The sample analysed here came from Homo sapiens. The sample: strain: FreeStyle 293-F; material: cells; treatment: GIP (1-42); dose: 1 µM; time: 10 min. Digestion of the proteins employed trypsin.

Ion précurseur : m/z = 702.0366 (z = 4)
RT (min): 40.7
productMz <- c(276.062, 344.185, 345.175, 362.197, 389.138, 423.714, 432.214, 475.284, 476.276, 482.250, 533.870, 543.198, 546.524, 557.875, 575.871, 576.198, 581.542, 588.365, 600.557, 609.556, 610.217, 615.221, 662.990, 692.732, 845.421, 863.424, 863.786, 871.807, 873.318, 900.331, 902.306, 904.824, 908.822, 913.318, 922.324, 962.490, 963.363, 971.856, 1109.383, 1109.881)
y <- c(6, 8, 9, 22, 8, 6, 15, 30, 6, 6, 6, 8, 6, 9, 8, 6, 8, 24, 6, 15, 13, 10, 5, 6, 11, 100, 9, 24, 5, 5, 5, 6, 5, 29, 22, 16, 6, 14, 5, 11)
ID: ATC[Carbamidomethyl]C[Carbamidomethyl]SDHLHC[Carbamidomethyl]C[Carbamidomethyl]PQDTVC[Carbamidomethyl]DLIQSK
Conf.: 90%
Calculated mass: 2804.1445 Da
Mass error: -9.7 ppm
Explained intensity: 74%
Backbone bonds with an ion: 7 of 22
Residues whose order the peaks leave open: A1-Q13, C17-D18, Q21-K23
Interpreted peaks: 863.424 [y7]; 475.284 [y4]; 913.318 [b15-H2O++]; 588.365 [y5]; 871.807 [b14++]; 922.324 [b15++]; 362.197 [y3]; 962.490 [y8]; 432.214 [y7++]; 971.856 [b16++]; 1109.881 [b18++ 13C]; 845.421 [y7-H2O]; 615.221 [b15+++]; 345.175 [y3-NH3]; 581.542 [b14+++]; 344.185 [y3-H2O]; 543.198 [b13+++]; 692.732 [b11-H2O++]; 963.363 [b16-NH3++]; 276.062 [int. C[Carbamidomethyl]D]; 1109.383 [b18++]